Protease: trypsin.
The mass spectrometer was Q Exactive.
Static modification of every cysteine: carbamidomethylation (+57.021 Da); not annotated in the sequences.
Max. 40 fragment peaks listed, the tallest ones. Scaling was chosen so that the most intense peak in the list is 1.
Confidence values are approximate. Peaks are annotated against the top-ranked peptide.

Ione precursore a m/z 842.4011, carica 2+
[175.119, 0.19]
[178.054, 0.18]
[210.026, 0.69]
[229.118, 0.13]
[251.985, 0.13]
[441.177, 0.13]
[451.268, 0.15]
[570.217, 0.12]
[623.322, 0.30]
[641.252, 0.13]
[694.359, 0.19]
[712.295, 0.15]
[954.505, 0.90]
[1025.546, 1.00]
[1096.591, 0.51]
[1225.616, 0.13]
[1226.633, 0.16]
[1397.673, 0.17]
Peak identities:
m/z 175.12: y1 +R
m/z 451.27: y3 +LY
m/z 623.32: y5 +GD
m/z 694.36: y6 +A
m/z 954.51: y8 +LF
m/z 1025.55: y9 +A
m/z 1096.59: y10 +A
m/z 1225.62: y11 +E
m/z 1397.67: y13 +GD
m/z 441.18: b6-H2O
m/z 570.22: b7-H2O
m/z 641.25: b8-H2O
m/z 712.30: b9-H2O
m/z 229.12: int. DL
First choice: AGTGGDEAALFAGDLYR
Confidence: 0.99
Competing matches: none close
Mods: none
Molecular formula: C73H110N20O26
Precursor mass error: -1.4 ppm
Bond coverage: 9 of 16
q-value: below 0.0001
Measured neutral mass: 1682.788 Da
Order not shown by the fragments: A1-G4, G5-D6, L10-F11, G13-D14, L15-Y16